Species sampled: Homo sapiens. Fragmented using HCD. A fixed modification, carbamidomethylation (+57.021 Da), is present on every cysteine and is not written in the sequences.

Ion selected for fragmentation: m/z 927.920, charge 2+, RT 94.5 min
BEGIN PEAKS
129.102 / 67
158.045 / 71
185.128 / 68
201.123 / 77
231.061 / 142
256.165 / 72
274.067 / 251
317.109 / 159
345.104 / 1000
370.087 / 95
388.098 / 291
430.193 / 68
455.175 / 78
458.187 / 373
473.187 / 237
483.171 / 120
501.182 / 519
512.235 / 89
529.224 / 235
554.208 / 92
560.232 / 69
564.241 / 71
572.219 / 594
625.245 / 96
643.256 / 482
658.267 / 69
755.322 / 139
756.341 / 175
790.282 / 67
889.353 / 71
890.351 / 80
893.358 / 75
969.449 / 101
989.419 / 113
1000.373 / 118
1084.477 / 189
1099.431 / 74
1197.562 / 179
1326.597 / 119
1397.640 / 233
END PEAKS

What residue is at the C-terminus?
K (lysine).

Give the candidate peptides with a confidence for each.
(+43.01)-DDAIAELDTLNEDSYK (prob. 0.99)

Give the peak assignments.
mz,ion
129.102,y1-H2O
185.128,internal-AI
256.165,internal-AIA
274.067,b2
317.109,a3
345.104,b3
430.193,a4
458.187,b4
512.235,y4
529.224,b5
658.267,b6
755.322,y6
969.449,y8
1084.477,y9
1197.562,y10
1326.597,y11
1397.640,y12